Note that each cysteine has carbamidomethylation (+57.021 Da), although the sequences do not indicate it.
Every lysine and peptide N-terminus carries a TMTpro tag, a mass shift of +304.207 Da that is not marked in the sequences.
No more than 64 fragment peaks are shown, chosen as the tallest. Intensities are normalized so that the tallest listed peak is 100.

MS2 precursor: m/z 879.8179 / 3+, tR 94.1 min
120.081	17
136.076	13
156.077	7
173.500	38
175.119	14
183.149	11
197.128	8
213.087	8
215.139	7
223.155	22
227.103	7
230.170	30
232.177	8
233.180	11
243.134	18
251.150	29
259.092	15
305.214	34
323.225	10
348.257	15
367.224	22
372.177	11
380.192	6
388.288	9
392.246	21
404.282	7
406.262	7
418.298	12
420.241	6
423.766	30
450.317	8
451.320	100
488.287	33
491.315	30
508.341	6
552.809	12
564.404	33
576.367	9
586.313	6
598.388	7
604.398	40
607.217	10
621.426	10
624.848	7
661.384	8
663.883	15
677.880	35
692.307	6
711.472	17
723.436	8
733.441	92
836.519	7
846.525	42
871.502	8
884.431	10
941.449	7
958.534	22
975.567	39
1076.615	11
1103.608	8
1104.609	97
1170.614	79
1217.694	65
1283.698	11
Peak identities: 451.320 = y1 +K | 564.404 = y2 +L | 711.472 = y3 +F | 871.502 = y4 +C | 958.534 = y5 +S | 1170.614 = y7 +PD | 1283.698 = y8 +L | 392.246 = b1 +S | 491.315 = b2 +V | 604.398 = b3 +I | 733.441 = b4 +E | 846.525 = b5 +L | 975.567 = b6 +E | 1104.609 = b7 +E | 1217.694 = b8 +L | 677.880 = b9++ +H | 1076.615 = a7 | 213.087 = internal PD | 215.139 = internal IE-CO | 223.155 = internal LH-CO | 243.134 = internal IE | 251.150 = internal LH | 259.092 = internal EE | 372.177 = internal ELE | 380.192 = internal ELH | 607.217 = internal PDSCF | 120.081 = imm(F) | 305.214 = cleaved tag
Top hit: SVIELEELHLPDSCFLK
Confidence: almost certain
Modified residues: only the fixed ones
Elemental formula: C107[13C]14H195N23[15N]4O35S
Calculated mass: 2636.4381 Da
Explained intensity: 68%
Source protein: Protein CMSS1 (Cmss1, Q5FVR6)
Protein positions: 105-121
Measured neutral mass: 2636.432 Da

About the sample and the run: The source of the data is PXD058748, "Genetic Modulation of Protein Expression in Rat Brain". The sample is from Rattus norvegicus. Experimental condition: material: whole brain. Protease used: trypsin. Instrument = Orbitrap Fusion; fragmentation = HCD.